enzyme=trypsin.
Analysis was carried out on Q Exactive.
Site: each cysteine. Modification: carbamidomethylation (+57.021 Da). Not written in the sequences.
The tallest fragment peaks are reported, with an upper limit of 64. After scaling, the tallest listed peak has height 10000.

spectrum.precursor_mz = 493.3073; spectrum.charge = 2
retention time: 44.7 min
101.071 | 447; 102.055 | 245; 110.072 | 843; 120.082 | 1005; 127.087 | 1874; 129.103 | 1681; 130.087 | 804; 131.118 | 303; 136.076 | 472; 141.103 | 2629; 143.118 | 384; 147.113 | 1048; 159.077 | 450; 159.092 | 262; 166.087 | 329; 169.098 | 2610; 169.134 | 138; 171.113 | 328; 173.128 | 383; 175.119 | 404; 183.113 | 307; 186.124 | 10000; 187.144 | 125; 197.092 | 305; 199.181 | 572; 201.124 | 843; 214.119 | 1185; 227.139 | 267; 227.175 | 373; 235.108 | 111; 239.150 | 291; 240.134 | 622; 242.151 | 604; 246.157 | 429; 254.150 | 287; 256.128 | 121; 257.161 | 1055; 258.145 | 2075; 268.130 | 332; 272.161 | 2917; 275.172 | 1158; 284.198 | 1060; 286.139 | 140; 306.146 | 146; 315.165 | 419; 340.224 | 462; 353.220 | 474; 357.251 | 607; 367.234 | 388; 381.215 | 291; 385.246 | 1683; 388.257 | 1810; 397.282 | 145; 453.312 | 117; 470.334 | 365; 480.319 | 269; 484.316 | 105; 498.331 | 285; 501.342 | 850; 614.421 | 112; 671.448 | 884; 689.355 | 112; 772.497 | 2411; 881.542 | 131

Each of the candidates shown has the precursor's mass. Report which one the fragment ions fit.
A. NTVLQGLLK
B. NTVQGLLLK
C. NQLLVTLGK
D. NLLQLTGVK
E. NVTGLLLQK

The answer is NVTGLLLQK, option E.

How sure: high
Fragment assignments: y1 147.113, y2 275.172, y3 388.257, y4 501.342, y5 614.421, y6 671.448, y7 772.497, b2 214.119, b3 315.165, y1-H2O 129.103, y1-NH3 130.087, y2-H2O 257.161, y2-NH3 258.145, y4-NH3 484.316, b2-NH3 197.092, a2 186.124, internal GL-CO 143.118, internal TG 159.077, internal GL 171.113, internal VT-CO 173.128, internal VT-H2O 183.113, internal LL-CO 199.181, internal VT 201.124, internal LL 227.175, internal LQ 242.151, internal TGL-H2O 254.150, internal TGL 272.161, internal GLL 284.198, internal TGLL 385.246, internal GLLL 397.282, imm Q 101.071